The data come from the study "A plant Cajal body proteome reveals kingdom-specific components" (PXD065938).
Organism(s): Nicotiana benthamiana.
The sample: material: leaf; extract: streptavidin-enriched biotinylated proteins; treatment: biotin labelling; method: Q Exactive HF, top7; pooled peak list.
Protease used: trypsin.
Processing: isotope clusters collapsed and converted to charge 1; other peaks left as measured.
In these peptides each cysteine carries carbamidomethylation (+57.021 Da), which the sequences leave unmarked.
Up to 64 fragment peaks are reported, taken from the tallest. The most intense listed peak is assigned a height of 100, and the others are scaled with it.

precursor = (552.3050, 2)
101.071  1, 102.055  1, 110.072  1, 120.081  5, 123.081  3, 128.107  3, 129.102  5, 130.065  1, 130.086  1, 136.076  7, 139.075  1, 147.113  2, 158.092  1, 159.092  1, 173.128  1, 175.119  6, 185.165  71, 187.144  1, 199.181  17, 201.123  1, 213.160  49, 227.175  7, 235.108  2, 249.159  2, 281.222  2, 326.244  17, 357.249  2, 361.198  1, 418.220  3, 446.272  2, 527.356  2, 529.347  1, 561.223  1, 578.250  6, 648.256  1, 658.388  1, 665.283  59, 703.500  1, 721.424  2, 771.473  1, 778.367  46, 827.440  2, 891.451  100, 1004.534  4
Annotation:
| m/z | ion |
|---|---|
| 175.119 | y_1 +R |
| 361.198 | y_2 +W |
| 418.220 | y_3 +G |
| 578.250 | y_4 +C |
| 665.283 | y_5 +S |
| 778.367 | y_6 +I |
| 891.451 | y_7 +L |
| 1004.534 | y_8 +I |
| 213.160 | b_2 +VI |
| 326.244 | b_3 +L |
| 158.092 | y_1-NH3 |
| 561.223 | y_4-NH3 |
| 648.256 | y_5-NH3 |
| 185.165 | a_2 |
| 173.128 | IS-CO internal |
| 199.181 | IL-CO internal |
| 201.123 | IS internal |
| 227.175 | IL internal |
| 159.092 | immonium W |
What it could be:
* VILISCGWR: secure, 99%
PTMs: only the fixed ones | Elemental formula: C50H82N14O12S | Theoretical neutral mass: 1102.5957 Da | Precursor error: -0.3 ppm | Share of listed intensity explained: 88% | Precursor neutral mass: 1102.595 Da